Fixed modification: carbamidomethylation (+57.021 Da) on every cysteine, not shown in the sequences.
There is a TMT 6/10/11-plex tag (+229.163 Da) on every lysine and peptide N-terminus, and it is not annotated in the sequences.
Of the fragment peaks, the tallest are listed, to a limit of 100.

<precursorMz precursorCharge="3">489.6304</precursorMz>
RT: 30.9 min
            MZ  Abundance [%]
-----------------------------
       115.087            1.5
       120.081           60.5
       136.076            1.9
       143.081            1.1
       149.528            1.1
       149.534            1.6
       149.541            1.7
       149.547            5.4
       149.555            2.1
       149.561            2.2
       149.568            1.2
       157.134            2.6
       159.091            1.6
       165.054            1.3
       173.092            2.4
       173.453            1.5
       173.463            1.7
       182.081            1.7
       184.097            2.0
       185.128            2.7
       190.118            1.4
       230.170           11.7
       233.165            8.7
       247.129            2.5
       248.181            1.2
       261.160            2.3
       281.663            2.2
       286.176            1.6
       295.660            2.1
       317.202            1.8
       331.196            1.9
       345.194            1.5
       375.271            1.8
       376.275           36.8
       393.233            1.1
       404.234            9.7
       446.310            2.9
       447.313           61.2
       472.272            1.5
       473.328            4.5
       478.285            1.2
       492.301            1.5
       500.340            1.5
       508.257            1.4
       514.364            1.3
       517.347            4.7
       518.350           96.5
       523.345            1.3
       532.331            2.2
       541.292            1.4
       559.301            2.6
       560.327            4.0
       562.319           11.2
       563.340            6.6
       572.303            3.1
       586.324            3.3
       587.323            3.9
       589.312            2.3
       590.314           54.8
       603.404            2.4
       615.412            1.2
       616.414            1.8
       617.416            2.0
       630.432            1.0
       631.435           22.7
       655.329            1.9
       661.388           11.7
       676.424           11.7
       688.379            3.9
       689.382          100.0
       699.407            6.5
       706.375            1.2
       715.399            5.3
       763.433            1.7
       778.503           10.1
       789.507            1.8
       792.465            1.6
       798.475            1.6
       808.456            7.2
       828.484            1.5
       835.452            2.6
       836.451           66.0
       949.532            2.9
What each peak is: b4+ 689.38, y3+ 518.35, b5+ 836.45, y2+ 447.31, immonium F 120.08, b3+ 590.31, y1+ 376.28, y4+ 631.44, whole tag 230.17, a4+ 661.39, a3+ 562.32, y5+ 778.50, b2+ 404.23, internal FI-CO 233.17, a5+ 808.46, b3-H2O+ 572.30, b6+ 949.53, internal IA 185.13, internal IA-CO 157.13, internal FI 261.16, y7++ 532.33, b1+ 317.20, immonium W 159.09, y3-H2O+ 500.34, internal AA-CO 115.09, internal AA 143.08
Peptide: SSWVFIAAK, 99%
Formula: C65[13C]8H113N13[15N]2O16
Calculated mass: 1465.8699 Da
Precursor mass error: -0.3 ppm
Intensity explained: 81%
Bonds covered: 8 of 8
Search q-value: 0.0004
Protein match: Protein FAM3B (FAM3B, P58499)
Protein positions: 186-194
Protein's organism: Homo sapiens

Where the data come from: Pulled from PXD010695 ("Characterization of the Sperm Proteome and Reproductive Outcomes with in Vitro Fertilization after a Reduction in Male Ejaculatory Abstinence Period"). The analysed material came from Homo sapiens. Experimental condition: material: sperm from semen; clinical group: normal. The proteins underwent trypsin digestion. Spectra were acquired by HCD fragmentation; the instrument was Orbitrap Fusion.